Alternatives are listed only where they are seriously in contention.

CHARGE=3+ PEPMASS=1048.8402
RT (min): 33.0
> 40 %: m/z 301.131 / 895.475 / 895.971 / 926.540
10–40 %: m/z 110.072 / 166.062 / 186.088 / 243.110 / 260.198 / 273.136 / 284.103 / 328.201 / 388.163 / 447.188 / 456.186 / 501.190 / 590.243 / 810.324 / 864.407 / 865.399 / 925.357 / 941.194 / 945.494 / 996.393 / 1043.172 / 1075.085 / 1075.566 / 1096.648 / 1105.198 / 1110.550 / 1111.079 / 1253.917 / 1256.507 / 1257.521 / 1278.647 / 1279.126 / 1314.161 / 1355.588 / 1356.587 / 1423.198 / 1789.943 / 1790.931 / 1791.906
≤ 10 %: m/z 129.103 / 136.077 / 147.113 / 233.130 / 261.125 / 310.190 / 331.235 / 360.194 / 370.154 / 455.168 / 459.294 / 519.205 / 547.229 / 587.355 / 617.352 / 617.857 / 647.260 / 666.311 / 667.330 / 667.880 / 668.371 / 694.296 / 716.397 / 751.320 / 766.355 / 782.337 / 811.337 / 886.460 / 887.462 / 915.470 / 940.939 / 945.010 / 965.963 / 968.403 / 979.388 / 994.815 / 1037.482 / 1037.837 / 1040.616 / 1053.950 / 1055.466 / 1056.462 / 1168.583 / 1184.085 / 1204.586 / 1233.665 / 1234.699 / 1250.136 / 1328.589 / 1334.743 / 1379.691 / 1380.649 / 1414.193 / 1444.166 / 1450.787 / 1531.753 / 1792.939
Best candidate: YHSMAGYDAPYVPGWDTHGLPIEQQAIK (high, 99%)
PTMs: none | Mass error: +5.6 ppm | Explained intensity: 61% | Cleavages seen: 21 of 27 | Precursor neutral mass: 3143.499 Da
Matched peaks: {"imm H": 110.072, "y1-H2O": 129.103, "imm Y": 136.077, "y1": 147.113, "internal PY-CO": 233.130, "y2": 260.198, "internal PY": 261.125, "a2": 273.136, "b2": 301.131, "y3": 331.235, "internal PYV": 360.194, "b3-H2O": 370.154, "b3": 388.163, "internal YDAP": 447.188, "internal PGWD": 456.186, "y4": 459.294, "b4-H2O": 501.190, "b4": 519.205, "b10++": 547.229, "y5": 587.355, "b5": 590.243, "y11++": 617.352, "y11++ 13C": 617.857, "b6": 647.260, "y12++": 667.880, "internal PGWDTH": 694.296, "y6": 716.397, "a7": 782.337, "b7": 810.324, "y16-H2O++": 886.460, "y16++": 895.475, "y16++ 13C": 895.971, "b8": 925.357, "y8": 926.540, "y17++": 945.010, "a9": 968.403, "b9": 996.393, "parent-NH3+++": 1043.172, "y10": 1096.648, "b11": 1256.507, "b11 13C": 1257.521, "y12": 1334.743, "b12": 1355.588, "b12 13C": 1356.587, "y26-NH3++": 1414.193, "y16": 1789.943, "y16 13C": 1790.931}

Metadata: Biological source: Desulfofundulus sp. TPOSR. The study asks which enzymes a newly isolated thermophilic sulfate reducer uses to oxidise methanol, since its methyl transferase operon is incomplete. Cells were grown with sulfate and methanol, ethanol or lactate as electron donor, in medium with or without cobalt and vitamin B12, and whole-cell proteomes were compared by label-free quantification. enzyme=trypsin. Setup: Orbitrap Exploris 480, HCD.